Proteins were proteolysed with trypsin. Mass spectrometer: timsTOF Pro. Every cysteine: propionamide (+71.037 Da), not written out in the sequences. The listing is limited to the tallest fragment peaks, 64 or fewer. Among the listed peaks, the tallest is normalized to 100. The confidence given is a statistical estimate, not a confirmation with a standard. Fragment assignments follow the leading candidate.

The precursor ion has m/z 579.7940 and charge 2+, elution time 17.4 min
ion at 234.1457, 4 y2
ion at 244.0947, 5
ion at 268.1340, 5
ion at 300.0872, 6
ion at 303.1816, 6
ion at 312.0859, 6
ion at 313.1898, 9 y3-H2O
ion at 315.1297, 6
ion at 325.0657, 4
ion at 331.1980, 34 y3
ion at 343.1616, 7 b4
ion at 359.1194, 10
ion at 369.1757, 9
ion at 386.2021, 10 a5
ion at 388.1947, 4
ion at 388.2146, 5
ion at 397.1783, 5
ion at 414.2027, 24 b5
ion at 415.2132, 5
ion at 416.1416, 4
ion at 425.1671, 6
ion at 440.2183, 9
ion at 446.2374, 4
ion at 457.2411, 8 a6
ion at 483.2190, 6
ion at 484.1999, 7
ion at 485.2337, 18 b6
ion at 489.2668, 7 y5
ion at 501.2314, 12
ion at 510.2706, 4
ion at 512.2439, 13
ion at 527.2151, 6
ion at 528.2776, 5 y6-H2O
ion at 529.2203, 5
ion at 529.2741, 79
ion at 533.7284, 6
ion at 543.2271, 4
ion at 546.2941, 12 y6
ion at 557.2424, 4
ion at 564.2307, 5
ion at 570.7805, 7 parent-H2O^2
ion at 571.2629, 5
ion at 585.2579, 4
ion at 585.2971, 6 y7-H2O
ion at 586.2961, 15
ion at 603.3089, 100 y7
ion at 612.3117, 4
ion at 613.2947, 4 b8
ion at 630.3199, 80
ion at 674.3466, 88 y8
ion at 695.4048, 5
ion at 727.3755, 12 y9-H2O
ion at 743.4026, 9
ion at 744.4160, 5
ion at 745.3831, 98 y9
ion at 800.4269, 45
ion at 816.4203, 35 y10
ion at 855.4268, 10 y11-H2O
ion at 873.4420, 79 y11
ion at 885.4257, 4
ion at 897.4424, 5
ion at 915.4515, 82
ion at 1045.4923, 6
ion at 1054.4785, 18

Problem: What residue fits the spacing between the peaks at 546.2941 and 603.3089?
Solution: gap=57.0148; residue=glycine (G); residue mass=57.0215

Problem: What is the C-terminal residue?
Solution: K = lysine.

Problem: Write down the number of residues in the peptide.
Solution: Peptide length = 14 residues.

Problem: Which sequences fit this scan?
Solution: GDLGAAAGGGTPSK, firm, 99%

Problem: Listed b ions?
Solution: b4, b5, b6 and b8.

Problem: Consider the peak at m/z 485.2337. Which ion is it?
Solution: The signal at m/z 485.2337 is annotated b6: the first 6 residues (GDLGAA), charge 1+.

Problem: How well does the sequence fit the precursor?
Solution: Referenced to the computed m/z of 579.7911, the error is +5.0 ppm.

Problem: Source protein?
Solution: cAMP-dependent protein kinase type II-beta regulatory subunit (PRKAR2B, P31323), residues 59 to 72.